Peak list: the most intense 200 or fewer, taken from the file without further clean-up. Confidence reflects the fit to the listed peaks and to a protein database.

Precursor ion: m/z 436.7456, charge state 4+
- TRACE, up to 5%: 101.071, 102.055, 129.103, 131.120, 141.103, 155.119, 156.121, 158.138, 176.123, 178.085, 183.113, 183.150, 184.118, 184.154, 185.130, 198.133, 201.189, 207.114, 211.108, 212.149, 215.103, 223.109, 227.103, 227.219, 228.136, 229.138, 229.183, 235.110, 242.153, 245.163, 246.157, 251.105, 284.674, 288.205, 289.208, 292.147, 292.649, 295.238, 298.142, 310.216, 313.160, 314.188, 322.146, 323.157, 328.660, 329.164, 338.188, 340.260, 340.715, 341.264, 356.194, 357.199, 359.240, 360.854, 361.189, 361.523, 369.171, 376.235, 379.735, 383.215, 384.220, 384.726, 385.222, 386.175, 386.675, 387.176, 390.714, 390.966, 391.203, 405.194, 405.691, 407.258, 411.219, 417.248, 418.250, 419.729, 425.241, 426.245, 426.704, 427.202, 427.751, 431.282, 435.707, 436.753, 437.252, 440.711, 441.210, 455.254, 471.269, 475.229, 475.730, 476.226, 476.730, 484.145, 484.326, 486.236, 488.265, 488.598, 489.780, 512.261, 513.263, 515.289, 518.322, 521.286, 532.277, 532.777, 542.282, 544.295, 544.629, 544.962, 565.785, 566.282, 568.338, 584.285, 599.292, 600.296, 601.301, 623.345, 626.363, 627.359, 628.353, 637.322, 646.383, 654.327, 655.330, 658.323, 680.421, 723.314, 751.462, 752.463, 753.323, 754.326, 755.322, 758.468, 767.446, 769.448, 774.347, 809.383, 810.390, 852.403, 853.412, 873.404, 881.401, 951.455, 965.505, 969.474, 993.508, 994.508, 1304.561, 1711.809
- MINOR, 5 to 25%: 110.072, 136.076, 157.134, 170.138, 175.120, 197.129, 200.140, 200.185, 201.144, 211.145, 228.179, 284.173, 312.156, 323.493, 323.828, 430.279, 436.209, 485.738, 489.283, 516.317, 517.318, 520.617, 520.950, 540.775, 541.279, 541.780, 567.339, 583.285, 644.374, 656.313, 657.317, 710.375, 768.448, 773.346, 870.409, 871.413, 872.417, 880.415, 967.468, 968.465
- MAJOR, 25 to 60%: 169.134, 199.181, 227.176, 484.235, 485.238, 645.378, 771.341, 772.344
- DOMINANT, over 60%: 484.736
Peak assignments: 175.12 (y(1) +R); 288.21 (y(2) +L); 359.24 (y(3) +A); 430.28 (y(4) +A); 567.34 (y(5) +H); 284.17 (y(5) 2+); 680.42 (y(6) +L); 340.72 (y(6) 2+); 751.46 (y(7) +A); 376.24 (y(7) 2+); 489.28 (y(9) 2+ +PE); 488.27 (y(13) 3+); 520.62 (y(14) 3+ +P); 390.71 (y(14) 4+); 544.30 (y(15) 3+ +A); 185.13 (b(2) +IA); 993.51 (b(9)); 157.13 (a(2)); 965.51 (a(9)); 102.06 (immonium E); 110.07 (immonium H); 158.14 (a(2) iso1); 176.12 (y(1) iso1); 284.67 (y(5) 2+ iso1); 289.21 (y(2) iso1); 390.97 (y(14) 4+ iso1); 431.28 (y(4) iso1); 488.60 (y(13) 3+ iso1); 489.78 (y(9) 2+ iso1); 520.95 (y(14) 3+ iso1); 521.29 (y(14) 3+ iso2); 544.63 (y(15) 3+ iso1); 544.96 (y(15) 3+ iso2); 568.34 (y(5) iso1); 752.46 (y(7) iso1); 994.51 (b(9) iso1)
Top candidate: IAPVRDDPEALHAALR
Certainty: 0.90
Modifications: none; Formula: C76H126N24O23; Precursor error: +6.0 ppm; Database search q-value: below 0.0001; Taxon: Nitratidesulfovibrio vulgaris; Stretches of unproven order: V4-D7, P8-E9
Looks chimeric with: ILLPVDGSEHAR (3+), giving 227.18 (b(2)); 246.16 (y(2)); 340.26 (b(3)); 383.22 (y(3)); 512.26 (y(4)); 599.29 (y(5)); 656.31 (y(6)); 771.34 (y(7)); 870.41 (y(8)); 967.47 (y(9))

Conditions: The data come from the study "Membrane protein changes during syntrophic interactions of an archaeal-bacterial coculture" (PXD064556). The study's record names Nitratidesulfovibrio vulgaris str. Hildenborough and Methanococcus maripaludis S2. The sample: material: whole cells; medium: CCMA medium, anaerobic, 37 °C; time: stationary phase. Digest: trypsin. MS/MS on Orbitrap Exploris 480, fragmentation by HCD.